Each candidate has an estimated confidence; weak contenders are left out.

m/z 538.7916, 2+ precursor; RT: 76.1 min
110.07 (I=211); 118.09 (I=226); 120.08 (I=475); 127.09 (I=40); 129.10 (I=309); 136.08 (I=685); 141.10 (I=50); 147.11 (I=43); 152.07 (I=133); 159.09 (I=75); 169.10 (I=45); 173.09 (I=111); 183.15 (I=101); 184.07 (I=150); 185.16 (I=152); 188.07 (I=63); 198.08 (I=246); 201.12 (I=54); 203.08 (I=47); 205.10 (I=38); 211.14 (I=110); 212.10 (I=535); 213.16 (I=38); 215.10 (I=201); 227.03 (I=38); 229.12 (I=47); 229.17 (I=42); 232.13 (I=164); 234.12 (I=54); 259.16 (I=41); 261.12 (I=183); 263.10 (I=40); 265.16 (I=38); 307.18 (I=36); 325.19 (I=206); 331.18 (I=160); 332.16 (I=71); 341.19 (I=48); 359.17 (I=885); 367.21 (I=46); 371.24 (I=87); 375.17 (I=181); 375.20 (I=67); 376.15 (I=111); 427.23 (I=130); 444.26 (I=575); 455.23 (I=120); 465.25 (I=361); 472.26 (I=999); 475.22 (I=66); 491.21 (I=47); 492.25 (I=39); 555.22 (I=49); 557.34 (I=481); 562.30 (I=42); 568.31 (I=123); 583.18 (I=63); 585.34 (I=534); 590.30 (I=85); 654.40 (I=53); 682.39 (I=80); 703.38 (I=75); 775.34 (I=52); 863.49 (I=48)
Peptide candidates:
  LPNFLPYNV (0.99)
Mods: none | Chemical formula: C53H77N11O13 | Monoisotopic mass: 1075.5702 Da | Matched intensity: 60% | Protein: E3 ubiquitin-protein ligase MARCHF6 (MARCHF6, O60337) | Taxon: Homo sapiens | Residues whose order the peaks leave open: L1-P2
Peak annotations:
118.09  y1
120.08  Imm-F
136.08  Imm-Y
183.15  a2
211.14  b2
215.10  y2-NH3
232.13  y2
307.18  b3-H2O
325.19  b3
359.17  int(PNF)
375.17  int(PYN)
375.20  int(NFL)
444.26  a4
455.23  b4-NH3
472.26  b4
475.22  y4-NH3
492.25  y4
557.34  a5
568.31  b5-NH3
585.34  b5
654.40  a6
682.39  b6

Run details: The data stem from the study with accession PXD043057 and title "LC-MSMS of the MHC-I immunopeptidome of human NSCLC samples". The origin of the sample is Homo sapiens. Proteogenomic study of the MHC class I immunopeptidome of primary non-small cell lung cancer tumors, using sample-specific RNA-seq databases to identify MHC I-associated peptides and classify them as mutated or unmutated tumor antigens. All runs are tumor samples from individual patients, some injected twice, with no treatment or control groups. Prep note: protease digestion skipped. Run on orbitrap.